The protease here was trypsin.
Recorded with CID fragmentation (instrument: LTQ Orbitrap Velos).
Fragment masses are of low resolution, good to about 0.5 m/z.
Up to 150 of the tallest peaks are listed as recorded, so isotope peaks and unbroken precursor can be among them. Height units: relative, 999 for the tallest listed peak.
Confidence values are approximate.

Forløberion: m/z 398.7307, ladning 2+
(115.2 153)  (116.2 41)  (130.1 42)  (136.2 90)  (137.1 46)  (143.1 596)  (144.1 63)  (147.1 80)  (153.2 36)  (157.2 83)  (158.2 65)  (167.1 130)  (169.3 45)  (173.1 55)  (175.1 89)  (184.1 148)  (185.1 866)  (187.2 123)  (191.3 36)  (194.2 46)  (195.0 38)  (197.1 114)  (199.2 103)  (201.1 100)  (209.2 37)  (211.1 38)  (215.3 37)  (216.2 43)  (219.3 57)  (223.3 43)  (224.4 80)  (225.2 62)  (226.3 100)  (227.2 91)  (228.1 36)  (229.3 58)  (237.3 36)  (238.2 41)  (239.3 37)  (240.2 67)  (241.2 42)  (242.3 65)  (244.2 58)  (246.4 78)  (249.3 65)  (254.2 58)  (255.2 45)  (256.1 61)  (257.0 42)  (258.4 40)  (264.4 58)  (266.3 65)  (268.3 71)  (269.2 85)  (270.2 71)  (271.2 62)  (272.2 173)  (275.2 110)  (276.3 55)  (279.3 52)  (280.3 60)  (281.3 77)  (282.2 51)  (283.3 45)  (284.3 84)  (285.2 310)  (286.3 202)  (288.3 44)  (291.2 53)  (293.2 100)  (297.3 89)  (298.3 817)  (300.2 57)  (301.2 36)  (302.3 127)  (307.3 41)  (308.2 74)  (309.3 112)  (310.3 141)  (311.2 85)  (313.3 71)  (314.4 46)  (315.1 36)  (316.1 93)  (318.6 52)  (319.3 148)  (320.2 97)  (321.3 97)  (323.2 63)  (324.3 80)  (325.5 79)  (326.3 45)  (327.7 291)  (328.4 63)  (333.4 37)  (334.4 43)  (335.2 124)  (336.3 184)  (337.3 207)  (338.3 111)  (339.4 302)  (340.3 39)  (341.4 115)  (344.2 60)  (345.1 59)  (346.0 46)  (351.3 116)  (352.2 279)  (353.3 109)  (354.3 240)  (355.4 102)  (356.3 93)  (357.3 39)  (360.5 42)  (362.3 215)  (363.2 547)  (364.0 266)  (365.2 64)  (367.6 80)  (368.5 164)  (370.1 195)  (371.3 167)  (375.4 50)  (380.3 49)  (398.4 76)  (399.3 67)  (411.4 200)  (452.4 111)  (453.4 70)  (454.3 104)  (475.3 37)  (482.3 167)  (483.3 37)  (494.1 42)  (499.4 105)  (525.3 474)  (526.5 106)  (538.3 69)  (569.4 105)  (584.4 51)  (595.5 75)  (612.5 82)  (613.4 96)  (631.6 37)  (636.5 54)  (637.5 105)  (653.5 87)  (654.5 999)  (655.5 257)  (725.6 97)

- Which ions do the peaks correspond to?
  654.5 -> y5+ | 185.1 -> y1+ | 298.3 -> y2+ | 143.1 -> b2+ | 363.2 -> y6++ | 525.3 -> y4+ | 655.5 -> y5+ isotope | 411.4 -> y3+ | 272.2 -> b3+ | 482.3 -> b5-NH3+ | 115.2 -> a2+ | 526.5 -> y4+ isotope | 725.6 -> y6+ | 612.5 -> b6+ | 280.3 -> y2-H2O+ | 254.2 -> b3-H2O+ | 244.2 -> a3+ | 483.3 -> b5-NH3+ isotope

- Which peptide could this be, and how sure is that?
  AAENLLR(+10.01)
Certainty: high, 99%